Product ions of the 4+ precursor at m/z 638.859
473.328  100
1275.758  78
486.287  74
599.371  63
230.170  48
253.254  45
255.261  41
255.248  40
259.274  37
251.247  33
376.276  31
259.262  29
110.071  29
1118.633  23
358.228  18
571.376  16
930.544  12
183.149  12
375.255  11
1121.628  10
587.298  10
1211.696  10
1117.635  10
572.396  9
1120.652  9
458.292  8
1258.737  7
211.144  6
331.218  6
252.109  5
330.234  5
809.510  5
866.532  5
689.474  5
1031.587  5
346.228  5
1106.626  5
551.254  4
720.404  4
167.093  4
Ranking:
- [TMT6plex]-QQIPLGQNAGGHVQEGHVPK[TMT6plex], probability 90%
Explained intensity: 50%; Cleavages seen: 8 of 19; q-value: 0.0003; Observed mass: 2551.407 Da; Order not fixed by the main ion series: P4-L5, Q7-H17
Annotated peaks: {"immonium H": 110.071, "int. IP-CO": 183.149, "int. IP": 211.144, "cleaved tag": 230.170, "int. GGH": 252.109, "a1": 330.234, "b1": 358.228, "y1": 376.276, "a2": 458.292, "y2": 473.328, "b2": 486.287, "a3": 571.376, "y3": 572.396, "b3": 599.371, "b5": 809.510, "b6": 866.532}

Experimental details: Taxonomy: Mytilus galloprovincialis. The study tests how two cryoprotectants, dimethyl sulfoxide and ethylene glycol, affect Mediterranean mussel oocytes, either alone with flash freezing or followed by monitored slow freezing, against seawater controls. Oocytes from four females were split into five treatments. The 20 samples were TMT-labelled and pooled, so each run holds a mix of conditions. Recorded for this sample: material: oocytes; multiplexed conditions: seawater control, DMSO 1.5 M, ethylene glycol 1.5 M, each cryoprotectant with flash freezing or monitored slow freezing; fraction: 4. The digestion used trypsin. Data were collected on LTQ Orbitrap Elite.